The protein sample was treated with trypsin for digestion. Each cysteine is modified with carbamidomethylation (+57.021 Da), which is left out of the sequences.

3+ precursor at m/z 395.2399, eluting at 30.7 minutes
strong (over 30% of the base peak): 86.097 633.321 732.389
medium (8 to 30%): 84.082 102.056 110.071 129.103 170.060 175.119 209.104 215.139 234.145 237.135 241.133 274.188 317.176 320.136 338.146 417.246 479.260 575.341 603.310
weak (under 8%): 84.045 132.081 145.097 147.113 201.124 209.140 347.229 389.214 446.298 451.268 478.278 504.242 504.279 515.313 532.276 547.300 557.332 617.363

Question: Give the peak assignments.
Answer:
  86.097 Imm-L/I
  234.145 y2
  129.103 y1-H2O
  84.082 Imm-K-NH3
  479.260 b5-NH3
  575.341 y5
  215.139 y4-NH3++
  102.056 Imm-E
  347.229 y3
  84.045 Imm-E-H2O
  446.298 y4
  147.113 y1
  478.278 b5-H2O
  557.332 y5-H2O

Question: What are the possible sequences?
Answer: QKAPAIEVISK
Reliability: 0.99
Likely also present: LEAHVTDLER/3 at m/z 394.88, with y1 175.119, y3 417.246, y4 532.276, y5 633.321, y6 732.389